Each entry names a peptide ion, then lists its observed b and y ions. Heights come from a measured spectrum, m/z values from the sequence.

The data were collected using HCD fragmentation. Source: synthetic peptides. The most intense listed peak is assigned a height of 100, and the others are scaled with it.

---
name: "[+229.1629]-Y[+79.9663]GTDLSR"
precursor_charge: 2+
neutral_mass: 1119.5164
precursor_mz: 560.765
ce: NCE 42
mass_to_charge: [175.1190, 262.1510, 375.2350, 473.1999, 490.2620, 530.2213, 631.2690, 648.3311, 746.2960, 859.3800]
relInt: [78, 15, 78, 13, 6, 7, 7, 14, 100, 10]
ion: ["y1", "y2", "y3", "b1", "y4", "b2", "b3", "y6", "b4", "b5"]

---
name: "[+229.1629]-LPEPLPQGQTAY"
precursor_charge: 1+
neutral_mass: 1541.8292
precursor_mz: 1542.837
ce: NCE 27
mass_to_charge: [343.2543, 440.3070, 569.3496, 666.4024, 764.3574, 779.4865, 876.5392, 877.4414, 974.4942, 1004.5978, 1061.6193, 1103.5367, 1189.6779, 1200.5895, 1290.7255, 1361.7626]
relInt: [11, 1, 25, 2, 52, 77, 2, 1, 40, 17, 7, 2, 19, 100, 13, 26]
ion: ["b1", "b2", "b3", "b4", "y7", "b5", "b6", "y8", "y9", "b7", "b8", "y10", "b9", "y11", "b10", "b11"]

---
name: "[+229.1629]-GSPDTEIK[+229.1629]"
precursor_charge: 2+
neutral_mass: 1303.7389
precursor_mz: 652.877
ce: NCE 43
mass_to_charge: [287.1917, 374.2237, 376.2757, 489.3598, 586.3034, 618.4024, 687.3511, 719.4501, 816.3937, 834.4770, 929.4777, 931.5298, 1018.5618]
relInt: [52, 71, 100, 55, 95, 14, 19, 62, 69, 12, 14, 36, 8]
ion: ["b1", "b2", "y1", "y2", "b4", "y3", "b5", "y4", "b6", "y5", "b7", "y6", "y7"]

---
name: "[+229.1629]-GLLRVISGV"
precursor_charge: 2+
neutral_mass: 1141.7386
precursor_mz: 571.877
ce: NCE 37
mass_to_charge: [118.0863, 175.1077, 262.1397, 287.1917, 335.2341, 375.2238, 384.7683, 400.2757, 441.3103, 474.2922, 484.8264, 630.3933, 669.4609, 743.4774, 768.5293, 856.5615, 881.6134]
relInt: [26, 49, 49, 19, 100, 7, 26, 49, 34, 1, 29, 6, 4, 13, 1, 9, 3]
ion: ["y1", "y2", "y3", "b1", "b4²⁺", "y4", "b5²⁺", "b2", "b6²⁺", "y5", "b7²⁺", "y6", "b4", "y7", "b5", "y8", "b6"]